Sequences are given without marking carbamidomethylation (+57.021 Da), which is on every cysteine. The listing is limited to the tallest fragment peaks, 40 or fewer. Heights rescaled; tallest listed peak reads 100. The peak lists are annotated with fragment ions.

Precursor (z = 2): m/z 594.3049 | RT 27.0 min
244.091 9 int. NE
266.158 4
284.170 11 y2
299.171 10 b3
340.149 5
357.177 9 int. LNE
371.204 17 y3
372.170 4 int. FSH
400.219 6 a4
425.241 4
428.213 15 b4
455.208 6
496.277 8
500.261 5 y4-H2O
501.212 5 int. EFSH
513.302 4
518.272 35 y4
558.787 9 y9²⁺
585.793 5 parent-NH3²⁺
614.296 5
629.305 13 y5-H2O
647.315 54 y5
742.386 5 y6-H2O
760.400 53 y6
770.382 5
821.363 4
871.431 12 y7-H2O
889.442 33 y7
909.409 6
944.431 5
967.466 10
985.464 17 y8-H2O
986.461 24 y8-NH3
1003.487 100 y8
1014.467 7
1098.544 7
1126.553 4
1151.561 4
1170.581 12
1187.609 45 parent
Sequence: ALNELEFSHK
Assignment confidence: 99%
Chemical formula: C53H82N14O17 | Calculated mass: 1186.5982 Da | Backbone bonds with an ion: 8 of 9 | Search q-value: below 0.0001 | Protein's organism: Caulobacter vibrioides

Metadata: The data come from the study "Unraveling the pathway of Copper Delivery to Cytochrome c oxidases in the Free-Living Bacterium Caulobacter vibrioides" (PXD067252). The biological source of the sample is Caulobacter vibrioides NA1000. Conditions of this sample: strain: NA1000; material: whole cells. enzyme=trypsin. The data come from timsTOF Pro.